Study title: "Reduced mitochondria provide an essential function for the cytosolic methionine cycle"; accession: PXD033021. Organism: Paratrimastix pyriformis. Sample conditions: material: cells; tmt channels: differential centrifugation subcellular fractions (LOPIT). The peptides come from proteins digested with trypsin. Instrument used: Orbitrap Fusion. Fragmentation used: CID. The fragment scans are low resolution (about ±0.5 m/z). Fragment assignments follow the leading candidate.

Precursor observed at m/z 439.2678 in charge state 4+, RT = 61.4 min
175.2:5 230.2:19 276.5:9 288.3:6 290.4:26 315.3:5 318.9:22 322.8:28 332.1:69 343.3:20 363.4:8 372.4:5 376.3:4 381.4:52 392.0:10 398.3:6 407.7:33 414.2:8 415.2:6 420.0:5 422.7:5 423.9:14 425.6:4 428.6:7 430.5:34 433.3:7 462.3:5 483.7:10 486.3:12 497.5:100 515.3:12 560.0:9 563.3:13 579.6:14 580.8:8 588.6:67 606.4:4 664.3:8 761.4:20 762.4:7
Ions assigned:
- 175.2: y1
- 462.3: y3
- 563.3: y4
- 664.3: y5
- 761.4: y6
- 381.4: y6^2
- 560.0: y7^2
- 588.6: y8^2
- 343.3: b1
- 290.4: b3^2
- 318.9: b4^2
- 497.5: b5^2
- 332.1: b5^3
- 372.4: y6-H2O^2
- 315.3: a1
- 579.6: y8-H2O^2 or b3
- 762.4: y6+i
Rank 1: [+229.1629]-LVHGK[+229.1629]PTTWTR
Match probability: 99%
Molecular formula: C75[13C]8H134N20[15N]2O19; Share of listed intensity explained: 63%; From protein: EXPERA domain-containing protein (PAPYR_5629, A0ABQ8UPM5); Precursor neutral mass: 1753.042 Da; Order not fixed by the main ion series: V2-H3, W9-T10